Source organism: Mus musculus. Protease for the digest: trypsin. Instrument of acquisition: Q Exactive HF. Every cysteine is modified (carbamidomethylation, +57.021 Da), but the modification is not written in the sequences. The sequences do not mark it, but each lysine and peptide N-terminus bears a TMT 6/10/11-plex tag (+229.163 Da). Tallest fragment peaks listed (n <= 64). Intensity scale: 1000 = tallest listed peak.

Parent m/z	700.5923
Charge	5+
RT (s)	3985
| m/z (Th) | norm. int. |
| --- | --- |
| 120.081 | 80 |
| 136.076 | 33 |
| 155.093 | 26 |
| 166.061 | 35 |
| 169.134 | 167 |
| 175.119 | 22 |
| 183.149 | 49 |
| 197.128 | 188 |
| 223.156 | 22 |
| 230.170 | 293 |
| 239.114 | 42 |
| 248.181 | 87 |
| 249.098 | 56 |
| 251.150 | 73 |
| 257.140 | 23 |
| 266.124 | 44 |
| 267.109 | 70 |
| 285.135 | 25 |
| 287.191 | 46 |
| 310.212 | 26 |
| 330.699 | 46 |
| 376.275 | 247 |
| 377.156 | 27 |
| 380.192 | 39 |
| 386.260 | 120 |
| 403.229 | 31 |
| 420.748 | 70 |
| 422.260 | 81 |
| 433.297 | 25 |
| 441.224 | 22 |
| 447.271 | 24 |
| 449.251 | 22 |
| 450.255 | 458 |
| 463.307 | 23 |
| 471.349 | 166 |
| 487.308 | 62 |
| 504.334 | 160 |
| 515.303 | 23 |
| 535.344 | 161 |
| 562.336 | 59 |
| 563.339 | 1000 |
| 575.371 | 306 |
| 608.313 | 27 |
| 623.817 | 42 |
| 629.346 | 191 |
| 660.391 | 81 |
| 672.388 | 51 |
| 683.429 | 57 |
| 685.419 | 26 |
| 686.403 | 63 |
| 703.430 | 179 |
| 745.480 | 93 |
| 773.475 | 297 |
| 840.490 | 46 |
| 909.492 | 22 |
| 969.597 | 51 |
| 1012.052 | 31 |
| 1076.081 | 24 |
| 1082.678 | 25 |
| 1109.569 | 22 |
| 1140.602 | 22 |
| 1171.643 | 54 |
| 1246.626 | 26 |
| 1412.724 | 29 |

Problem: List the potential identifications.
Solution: GYIPIPVIHEQNITRPAAQPSFHQAQK (99%)

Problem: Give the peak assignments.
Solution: [(120.081, "imm(F)"), (136.076, "imm(Y)"), (169.134, "PV-CO internal"), (197.128, "PV internal"), (223.156, "IH-CO internal"), (230.170, "tag ion"), (239.114, "HE-CO internal"), (249.098, "HE-H2O internal"), (251.150, "IH internal"), (257.140, "FH-CO internal"), (266.124, "HQ internal"), (267.109, "HE internal"), (285.135, "FH internal"), (287.191, "b1"), (310.212, "IPV internal"), (376.275, "y1"), (380.192, "IHE internal"), (420.748, "y5²⁺"), (422.260, "a2"), (447.271, "PVIH internal"), (450.255, "b2"), (487.308, "y2-NH3"), (504.334, "y2"), (535.344, "a3"), (563.339, "b3"), (575.371, "y3"), (660.391, "b4"), (685.419, "y4-H2O"), (686.403, "y4-NH3"), (703.430, "y4"), (745.480, "a5"), (773.475, "b5"), (840.490, "y5"), (909.492, "y22³⁺"), (969.597, "b7"), (1012.052, "y16²⁺"), (1076.081, "y17²⁺"), (1082.678, "b8"), (1140.602, "y18²⁺"), (1171.643, "y8")]

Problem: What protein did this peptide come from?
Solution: BAG family molecular chaperone regulator 3 (Bag3, Q9JLV1), residues 210 to 236.

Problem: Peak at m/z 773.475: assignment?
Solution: The peak at m/z 773.475 is assigned to b5, which represents the first 5 residues (GYIPI), charge 1+.

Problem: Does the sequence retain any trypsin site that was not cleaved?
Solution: No missed cleavages.

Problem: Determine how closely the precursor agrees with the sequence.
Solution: The error is -1.4 ppm relative to the theoretical m/z of 700.5933.